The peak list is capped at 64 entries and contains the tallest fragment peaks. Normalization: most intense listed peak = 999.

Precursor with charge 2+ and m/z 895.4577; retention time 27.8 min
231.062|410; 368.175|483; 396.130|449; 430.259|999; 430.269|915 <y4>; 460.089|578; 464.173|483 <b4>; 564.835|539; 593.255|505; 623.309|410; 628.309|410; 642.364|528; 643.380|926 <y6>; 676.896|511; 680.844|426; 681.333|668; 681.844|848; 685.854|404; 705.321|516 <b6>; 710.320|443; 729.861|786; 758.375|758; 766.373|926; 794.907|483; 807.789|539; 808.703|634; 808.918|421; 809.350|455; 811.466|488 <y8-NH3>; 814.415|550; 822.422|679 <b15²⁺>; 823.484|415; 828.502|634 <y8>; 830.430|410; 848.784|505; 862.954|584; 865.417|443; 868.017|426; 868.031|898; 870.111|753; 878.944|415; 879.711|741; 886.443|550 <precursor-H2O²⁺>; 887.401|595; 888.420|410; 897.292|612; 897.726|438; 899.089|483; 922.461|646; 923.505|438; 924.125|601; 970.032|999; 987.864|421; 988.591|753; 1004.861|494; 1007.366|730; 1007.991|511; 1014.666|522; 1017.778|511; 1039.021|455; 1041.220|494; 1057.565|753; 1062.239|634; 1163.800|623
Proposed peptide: FSDNQLQEGKNVIGLQ
How sure: 90%
Lower-ranked matches: nothing close
Chemical formula: C77H124N22O27
Precursor error: +0.1 ppm
Share of listed intensity explained: 14%
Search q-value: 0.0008
Source protein: Transgelin-2 (Tagln2, Q9WVA4)
Position in protein: 162-177
Protein's organism: Mus musculus
Precursor neutral mass: 1788.901 Da
Stretches of unproven order: F1-N4, Q5-L6, Q7-E8, G9-K10, N11-V12, I13-L15

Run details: organism=Mus musculus. Sample details: material: pancreas; extract: endogenous peptide extract. The spectra come from peptides that were not subjected to protease digestion. Instrument of acquisition: timsTOF HT.